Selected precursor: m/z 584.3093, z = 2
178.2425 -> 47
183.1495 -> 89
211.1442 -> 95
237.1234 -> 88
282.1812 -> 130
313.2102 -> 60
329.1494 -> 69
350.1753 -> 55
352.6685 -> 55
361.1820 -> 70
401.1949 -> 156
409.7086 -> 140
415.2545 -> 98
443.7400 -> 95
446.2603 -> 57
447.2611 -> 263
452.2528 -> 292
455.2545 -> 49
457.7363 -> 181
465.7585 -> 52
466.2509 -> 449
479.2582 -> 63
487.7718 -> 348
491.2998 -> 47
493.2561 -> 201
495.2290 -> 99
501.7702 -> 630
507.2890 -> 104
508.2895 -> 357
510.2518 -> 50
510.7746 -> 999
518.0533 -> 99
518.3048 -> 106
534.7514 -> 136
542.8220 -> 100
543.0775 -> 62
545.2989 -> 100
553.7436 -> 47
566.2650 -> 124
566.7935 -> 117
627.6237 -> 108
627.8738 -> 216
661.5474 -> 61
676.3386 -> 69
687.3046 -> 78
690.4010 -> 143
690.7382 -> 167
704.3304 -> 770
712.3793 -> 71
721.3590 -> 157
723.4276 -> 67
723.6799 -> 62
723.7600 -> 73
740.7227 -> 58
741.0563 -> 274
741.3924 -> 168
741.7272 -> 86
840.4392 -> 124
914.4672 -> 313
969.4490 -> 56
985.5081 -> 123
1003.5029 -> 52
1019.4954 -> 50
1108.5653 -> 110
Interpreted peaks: y_2 +AF (237.1234); y_4 +PL (447.2611); b_2 +RR (313.2102); b_5 +NYM (721.3590); b_5 2+ (361.1820); b_6 2+ +P (409.7086); b_7 2+ +L (466.2509); b_8 2+ +A (501.7702); b_5-NH3 (704.3304); b_5-NH3 2+ (352.6685); b_6-NH3 2+ (401.1949); b_7-NH3 (914.4672); b_7-NH3 2+ (457.7363); b_8-NH3 (985.5081); b_8-NH3 2+ (493.2561); internal PLA (282.1812)
Leading candidate: RRNYMPLAF [0.99]
Monoisotopic mass: 1166.6019 Da
Matched intensity: 38%
Backbone bonds with an ion: 5 of 8
Protein: Dynactin subunit 4 (DCTN4, Q9UJW0)
Residues: 170-178
Protein's organism: Homo sapiens
Stretches of unproven order: N3-M5

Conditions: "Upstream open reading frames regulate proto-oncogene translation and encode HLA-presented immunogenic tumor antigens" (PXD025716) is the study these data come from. The sample was taken from Homo sapiens. Recorded for this sample: material: CD34-enriched hematopoietic progenitor cells from mobilized blood; clinical group: benign (no hematological malignancy); extract: HLA class I peptides (W6/32 immunoaffinity); method: nano-LC-MS/MS, Orbitrap Fusion Lumos, CID, positive. No protease was added before measurement. Precursor fragmentation: CID.